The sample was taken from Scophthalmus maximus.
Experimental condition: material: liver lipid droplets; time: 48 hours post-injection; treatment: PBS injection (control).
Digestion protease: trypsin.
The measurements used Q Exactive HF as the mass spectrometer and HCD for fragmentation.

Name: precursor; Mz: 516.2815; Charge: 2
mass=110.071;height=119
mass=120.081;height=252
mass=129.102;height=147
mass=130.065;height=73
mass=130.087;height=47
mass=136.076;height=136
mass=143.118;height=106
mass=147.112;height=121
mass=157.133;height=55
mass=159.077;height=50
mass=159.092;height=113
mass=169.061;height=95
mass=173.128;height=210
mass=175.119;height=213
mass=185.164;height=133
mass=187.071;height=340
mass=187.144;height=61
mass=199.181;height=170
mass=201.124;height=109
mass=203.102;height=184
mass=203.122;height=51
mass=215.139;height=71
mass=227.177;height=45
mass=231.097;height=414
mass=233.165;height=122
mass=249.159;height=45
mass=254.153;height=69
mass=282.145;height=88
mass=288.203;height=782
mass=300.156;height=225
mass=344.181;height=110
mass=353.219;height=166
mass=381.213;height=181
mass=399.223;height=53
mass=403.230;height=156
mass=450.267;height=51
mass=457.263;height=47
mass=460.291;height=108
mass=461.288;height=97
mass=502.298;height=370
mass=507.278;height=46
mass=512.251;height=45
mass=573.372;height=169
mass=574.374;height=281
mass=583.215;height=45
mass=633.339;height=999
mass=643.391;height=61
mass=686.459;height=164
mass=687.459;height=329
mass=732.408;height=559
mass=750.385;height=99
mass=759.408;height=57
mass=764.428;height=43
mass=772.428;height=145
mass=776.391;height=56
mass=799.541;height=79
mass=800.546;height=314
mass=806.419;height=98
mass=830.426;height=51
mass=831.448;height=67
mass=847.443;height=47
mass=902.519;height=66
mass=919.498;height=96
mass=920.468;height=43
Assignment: EGLVMVDIR
P(correct): 99%
Next best: none found
Modified residues: none | Calculated monoisotopic mass: 1030.5481 Da | Intensity explained: 43% | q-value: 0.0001 | Measured neutral mass: 1030.548 Da | Order taken from the database: none
Ions assigned: {"175.119": "y1", "288.203": "y2", "403.230": "y3", "502.298": "y4", "633.339": "y5", "732.408": "y6", "902.519": "y8", "187.071": "b2", "300.156": "b3", "399.223": "b4", "169.061": "b2-H2O", "282.145": "b3-H2O", "381.213": "b4-H2O", "512.251": "b5-H2O", "159.077": "a2", "507.278": "precursor-H2O++"}
Likely co-fragmented peptide: TEIIILATR, charge 2, m/z 515.32; its peaks: b2 231.097, b3 344.181, b4 457.263, y4 460.291, y5 573.372, y6 686.459, y7 799.541